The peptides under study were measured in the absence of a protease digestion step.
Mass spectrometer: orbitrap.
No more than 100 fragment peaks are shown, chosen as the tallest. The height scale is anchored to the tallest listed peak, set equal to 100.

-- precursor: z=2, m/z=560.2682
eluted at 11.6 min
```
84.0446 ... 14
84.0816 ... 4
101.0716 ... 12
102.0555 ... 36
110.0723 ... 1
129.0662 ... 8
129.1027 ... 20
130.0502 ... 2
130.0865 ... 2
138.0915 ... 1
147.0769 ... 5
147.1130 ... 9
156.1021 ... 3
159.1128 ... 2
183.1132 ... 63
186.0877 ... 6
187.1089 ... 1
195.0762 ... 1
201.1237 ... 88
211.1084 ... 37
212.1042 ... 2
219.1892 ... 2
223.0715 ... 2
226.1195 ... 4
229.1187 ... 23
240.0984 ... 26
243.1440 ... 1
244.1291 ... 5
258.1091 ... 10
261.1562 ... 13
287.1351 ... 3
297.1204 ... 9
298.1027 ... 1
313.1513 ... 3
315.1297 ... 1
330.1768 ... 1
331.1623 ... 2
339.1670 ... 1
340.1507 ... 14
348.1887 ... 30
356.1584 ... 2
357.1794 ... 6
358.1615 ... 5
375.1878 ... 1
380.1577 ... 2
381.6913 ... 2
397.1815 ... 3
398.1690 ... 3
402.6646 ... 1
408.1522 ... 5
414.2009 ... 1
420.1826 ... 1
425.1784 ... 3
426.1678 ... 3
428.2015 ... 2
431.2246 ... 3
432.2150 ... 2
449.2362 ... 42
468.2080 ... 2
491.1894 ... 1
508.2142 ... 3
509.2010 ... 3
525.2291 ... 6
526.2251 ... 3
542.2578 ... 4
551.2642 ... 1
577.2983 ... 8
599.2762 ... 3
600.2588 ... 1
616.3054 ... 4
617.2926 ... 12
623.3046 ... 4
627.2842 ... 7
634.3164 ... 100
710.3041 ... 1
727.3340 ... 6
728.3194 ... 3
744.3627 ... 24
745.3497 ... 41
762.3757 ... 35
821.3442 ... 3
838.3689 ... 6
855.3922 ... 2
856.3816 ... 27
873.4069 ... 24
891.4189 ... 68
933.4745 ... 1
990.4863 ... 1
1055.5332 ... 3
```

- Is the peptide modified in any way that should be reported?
  The answer is no.

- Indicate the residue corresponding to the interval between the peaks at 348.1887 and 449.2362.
  Gap 101.0475: threonine (T), residue mass 101.0477.

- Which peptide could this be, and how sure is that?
  EVEQGQTSNK
Assignment confidence: 0.99

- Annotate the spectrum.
  147.1130 (y1 +K), 261.1562 (y2 +N), 348.1887 (y3 +S), 449.2362 (y4 +T), 577.2983 (y5 +Q), 634.3164 (y6 +G), 762.3757 (y7 +Q), 381.6913 (y7 2+), 891.4189 (y8 +E), 990.4863 (y9 +V), 229.1187 (b2 +EV), 358.1615 (b3 +E), 129.1027 (y1-H2O), 130.0865 (y1-NH3), 243.1440 (y2-H2O), 244.1291 (y2-NH3), 330.1768 (y3-H2O), 331.1623 (y3-NH3), 431.2246 (y4-H2O), 616.3054 (y6-H2O), 617.2926 (y6-NH3), 744.3627 (y7-H2O), 745.3497 (y7-NH3), 873.4069 (y8-H2O), 211.1084 (b2-H2O), 340.1507 (b3-H2O), 468.2080 (b4-H2O), 525.2291 (b5-H2O), 102.0555 (a1), 201.1237 (a2), 551.2642 (precursor-H2O 2+), 186.0877 (QG internal), 240.0984 (EQ-H2O internal), 258.1091 (EQ internal), 287.1351 (GQT internal), 297.1204 (EQG-H2O internal), 315.1297 (EQG internal), 339.1670 (VEQ-H2O internal), 357.1794 (VEQ internal), 414.2009 (VEQG internal), 84.0446 (imm(E-H2O)), 84.0816 (imm(K-NH3)), 101.0716 (imm(Q))

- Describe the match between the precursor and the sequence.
  The expected m/z is 560.2675, making the error +1.3 ppm.

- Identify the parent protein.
  Transcription factor E2F6 (E2F6, O75461), residues 237 to 246.